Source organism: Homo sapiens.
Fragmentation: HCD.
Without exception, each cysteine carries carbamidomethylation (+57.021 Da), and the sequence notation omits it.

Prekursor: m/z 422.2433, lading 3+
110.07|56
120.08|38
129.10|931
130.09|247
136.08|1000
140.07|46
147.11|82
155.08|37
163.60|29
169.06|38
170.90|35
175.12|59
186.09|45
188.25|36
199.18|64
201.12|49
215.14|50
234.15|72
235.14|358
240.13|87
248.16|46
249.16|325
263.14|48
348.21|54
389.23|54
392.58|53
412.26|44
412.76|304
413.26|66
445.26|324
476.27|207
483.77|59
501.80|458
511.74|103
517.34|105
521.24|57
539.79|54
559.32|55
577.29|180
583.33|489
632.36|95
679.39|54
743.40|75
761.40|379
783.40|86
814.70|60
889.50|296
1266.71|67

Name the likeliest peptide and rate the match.
1) VYIKEDKLEK (0.99)

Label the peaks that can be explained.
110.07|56 ?
120.08|38 ?
129.10|931 y1-H2O
130.09|247 y1-NH3
136.08|1000 imm Y
140.07|46 ?
147.11|82 y1
155.08|37 ?
163.60|29 ?
169.06|38 ?
170.90|35 ?
175.12|59 ?
186.09|45 ?
188.25|36 ?
199.18|64 ?
201.12|49 ?
215.14|50 ?
234.15|72 ?
235.14|358 a2
240.13|87 ?
248.16|46 ?
249.16|325 ?
263.14|48 b2
348.21|54 ?
389.23|54 ?
392.58|53 ?
412.26|44 ?
412.76|304 ?
413.26|66 ?
445.26|324 y7++
476.27|207 ?
483.77|59 ?
501.80|458 y8++
511.74|103 ?
517.34|105 y4
521.24|57 ?
539.79|54 ?
559.32|55 ?
577.29|180 ?
583.33|489 y9++
632.36|95 y5
679.39|54 ?
743.40|75 y6-H2O
761.40|379 y6
783.40|86 ?
814.70|60 ?
889.50|296 y7
1266.71|67 ?

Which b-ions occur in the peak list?
b2.